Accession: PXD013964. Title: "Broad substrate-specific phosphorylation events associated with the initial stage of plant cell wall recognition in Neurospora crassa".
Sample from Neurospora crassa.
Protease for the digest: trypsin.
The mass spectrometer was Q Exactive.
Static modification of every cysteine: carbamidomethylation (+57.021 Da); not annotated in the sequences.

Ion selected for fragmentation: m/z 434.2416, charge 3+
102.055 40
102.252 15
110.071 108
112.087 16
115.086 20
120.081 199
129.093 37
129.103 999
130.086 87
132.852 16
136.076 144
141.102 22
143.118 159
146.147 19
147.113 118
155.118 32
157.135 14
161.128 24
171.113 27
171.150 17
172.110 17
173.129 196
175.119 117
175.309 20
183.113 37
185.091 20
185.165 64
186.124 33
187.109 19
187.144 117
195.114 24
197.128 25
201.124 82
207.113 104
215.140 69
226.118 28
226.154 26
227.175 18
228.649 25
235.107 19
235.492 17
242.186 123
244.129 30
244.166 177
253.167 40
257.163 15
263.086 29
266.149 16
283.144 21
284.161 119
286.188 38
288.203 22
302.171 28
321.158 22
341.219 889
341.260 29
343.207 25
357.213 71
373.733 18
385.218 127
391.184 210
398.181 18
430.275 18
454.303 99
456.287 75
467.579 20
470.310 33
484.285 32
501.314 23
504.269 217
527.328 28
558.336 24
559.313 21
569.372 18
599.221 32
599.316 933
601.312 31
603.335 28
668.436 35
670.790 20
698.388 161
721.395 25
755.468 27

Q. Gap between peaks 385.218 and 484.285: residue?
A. A difference of 99.067 is observed; it matches valine (V), residue mass 99.068.

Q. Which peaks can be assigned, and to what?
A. 263.086 -> y2, 391.184 -> y3, 504.269 -> y4, 603.335 -> y5, 302.171 -> y5 2+, 385.218 -> b3, 484.285 -> b4, 599.316 -> b5, 698.388 -> b6, 253.167 -> b2-NH3, 357.213 -> int(LKD), 102.055 -> imm. E, 112.087 -> imm. R-NH3

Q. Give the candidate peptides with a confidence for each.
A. IRDVDVVLKDE
Est. probability: 0.99

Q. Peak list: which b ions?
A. b3, b4, b5 and b6.

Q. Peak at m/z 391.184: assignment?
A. It is y3 at m/z 391.184: the last 3 residues (KDE), charge 1+.

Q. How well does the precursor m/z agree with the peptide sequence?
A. The expected m/z is 434.2418, making the error -0.4 ppm.